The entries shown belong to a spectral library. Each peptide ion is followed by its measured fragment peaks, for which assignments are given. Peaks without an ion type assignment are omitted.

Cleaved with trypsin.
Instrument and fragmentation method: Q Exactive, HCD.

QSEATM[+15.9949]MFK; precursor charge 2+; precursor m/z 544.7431
[120.081,87%] = immonium F
[129.102,100%] = y1-18
[130.086,37%] = y1-17
[147.113,55%] = y1
[198.088,13%] = b2-18
[199.072,17%] = b2-17
[294.181,28%] = y2
[328.113,8%] = b3-17
[425.221,13%] = y3
[508.262,8%] = y4-64
[572.255,7%] = y4
[609.309,12%] = y5-64
[646.250,9%] = b6-18
[673.304,9%] = y5
[680.347,11%] = y6-64
[744.343,7%] = y6
[809.389,7%] = y7-64
Confidence: firm, 98%

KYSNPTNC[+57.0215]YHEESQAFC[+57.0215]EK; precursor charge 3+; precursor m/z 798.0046
[120.081,17%] = immonium F
[129.102,100%] = y1-18
[130.086,15%] = y1-17
[133.043,14%] = immonium C(cam)
[136.076,33%] = immonium Y
[147.113,20%] = y1
[171.113,7%] = int PT-28
[181.098,5%] = b3-18(2+)
[199.108,5%] = int PT
[202.083,8%] = int SN
[216.099,4%] = int TN
[258.145,16%] = y2-18
[262.087,4%] = int C[+57.0215]E-28
[267.110,5%] = int HE
[274.155,8%] = b2-18
[275.140,5%] = b2-17
[276.155,11%] = y2
[290.081,9%] = int C[+57.0215]E
[292.165,11%] = b2
[295.142,6%] = int NPT-18
[313.150,7%] = int NPT
[379.199,6%] = b3
[418.177,5%] = y3-18
[436.187,36%] = y3
[476.216,7%] = b4-17
[493.245,5%] = b4
[583.253,16%] = y4
[632.768,5%] = y10(2+)
[654.294,14%] = y5
[762.326,5%] = b12(2+)
[773.308,4%] = int PTNC[+57.0215]YH
[805.839,5%] = b13(2+)
[860.859,6%] = b14-18(2+)
[869.382,15%] = y7
[905.379,6%] = b15(2+)
[941.882,6%] = y15-17(2+)
[950.391,15%] = y15(2+)
[998.427,12%] = y8
[1127.473,13%] = y9
[1246.505,4%] = y10-18
[1264.526,17%] = y10
[1427.591,6%] = y11
Confidence: firm, 99%

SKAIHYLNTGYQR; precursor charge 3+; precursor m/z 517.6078
[136.076,100%] = immonium Y
[158.093,12%] = y1-17
[175.119,51%] = y1
[199.108,5%] = b2-17
[216.099,7%] = int NT
[216.134,11%] = b2
[228.135,6%] = int LN
[251.151,9%] = int IH
[269.162,13%] = b5(2+)
[273.137,17%] = int HY-28
[286.152,13%] = y2-17
[301.130,19%] = int HY
[303.177,8%] = y2
[322.188,34%] = int AIH
[414.215,7%] = int IHY
[466.242,11%] = y3
[485.251,9%] = int AIHY
[509.321,8%] = a5
[523.263,31%] = y4
[537.315,26%] = b5
[576.283,8%] = y9(2+)
[624.310,22%] = y5
[700.378,6%] = b6
[720.347,6%] = y6-18
[721.327,12%] = y6-17
[738.354,39%] = y6
[834.412,9%] = y7-17
[851.437,33%] = y7
[997.479,8%] = y8-17
[1014.500,30%] = y8
Confidence: firm, 98%

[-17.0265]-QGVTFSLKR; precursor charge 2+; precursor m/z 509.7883
[120.081,73%] = immonium F
[158.093,14%] = y1-17
[175.119,100%] = y1
[240.134,26%] = a3
[268.130,9%] = b3
[286.187,7%] = y2-17
[303.214,10%] = y2
[325.703,10%] = y5(2+)
[351.167,26%] = b4-18
[369.177,22%] = b4
[376.227,8%] = y6(2+)
[416.298,16%] = y3
[486.306,6%] = y4-17
[503.331,72%] = y4
[650.399,45%] = y5
[751.448,26%] = y6
Confidence: firm, 99%